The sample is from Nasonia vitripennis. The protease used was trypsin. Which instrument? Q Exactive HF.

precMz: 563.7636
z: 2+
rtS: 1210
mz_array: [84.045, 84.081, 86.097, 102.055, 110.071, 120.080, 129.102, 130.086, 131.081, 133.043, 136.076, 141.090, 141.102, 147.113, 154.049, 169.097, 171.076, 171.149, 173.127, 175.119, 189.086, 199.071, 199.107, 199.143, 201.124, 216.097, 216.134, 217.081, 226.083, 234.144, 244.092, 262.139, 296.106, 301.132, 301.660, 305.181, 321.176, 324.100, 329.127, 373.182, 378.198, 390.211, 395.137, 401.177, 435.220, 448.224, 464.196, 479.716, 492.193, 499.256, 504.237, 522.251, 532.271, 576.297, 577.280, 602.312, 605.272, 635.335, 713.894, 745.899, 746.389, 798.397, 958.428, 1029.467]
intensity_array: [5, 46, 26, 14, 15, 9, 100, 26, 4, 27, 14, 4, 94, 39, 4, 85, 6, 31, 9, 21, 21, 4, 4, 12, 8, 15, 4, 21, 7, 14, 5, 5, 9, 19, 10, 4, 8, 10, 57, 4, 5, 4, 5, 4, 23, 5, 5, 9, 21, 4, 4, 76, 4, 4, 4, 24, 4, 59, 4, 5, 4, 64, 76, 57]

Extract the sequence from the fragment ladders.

With m/z 563.7636 and charge 2+, the precursor has a neutral mass of 1125.513 Da.

For the y series, read from the C-terminus and start from water plus a proton (19.018):
y1 147.113: +128.095 = K
y2 234.144: +87.031 = S
y3 321.176: +87.032 = S
y4 378.198: +57.022 = G
y5 435.220: +57.022 = G
y6 522.251: +87.031 = S
y7 635.335: +113.084 = L/I
y8 798.397: +163.062 = Y
y9 958.428: +160.031 = C(+57.02)
y10 1029.467: +71.039 = A
From the end of the y ladder to the whole peptide (MH+): 97.05 = P

Start at 1.007 (a proton) and follow the b series from the N-terminus:
b2 169.097: +168.090 = a gap consistent with A + P
b3 329.127: +160.030 = C(+57.02)
b4 492.193: +163.066 = Y
b5 605.272: +113.079 = L/I

The match is PAC(cam)YISGGSSK (calculated mass 1125.512 Da). These steps cannot tell L from I.

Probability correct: 99%
Fragment ions: 84.08: K-17 immonium, 86.10: L/I immonium, 129.10: y1-18, 130.09: y1-17, 133.04: C(cam) immonium, 136.08: Y immonium, 141.10: a2, 147.11: y1, 169.10: b2, 173.13: internal IS-28, 201.12: internal IS, 216.13: y2-18, 234.14: y2, 296.11: internal C(cam)Y-28, 301.13: a3, 321.18: y3, 324.10: internal C(cam)Y, 329.13: b3, 378.20: y4, 395.14: internal AC(cam)Y, 435.22: y5, 464.20: a4, 479.72: y9^2, 492.19: b4, 504.24: y6-18, 522.25: y6, 577.28: a5, 605.27: b5, 635.34: y7, 798.40: y8, 958.43: y9, 1029.47: y10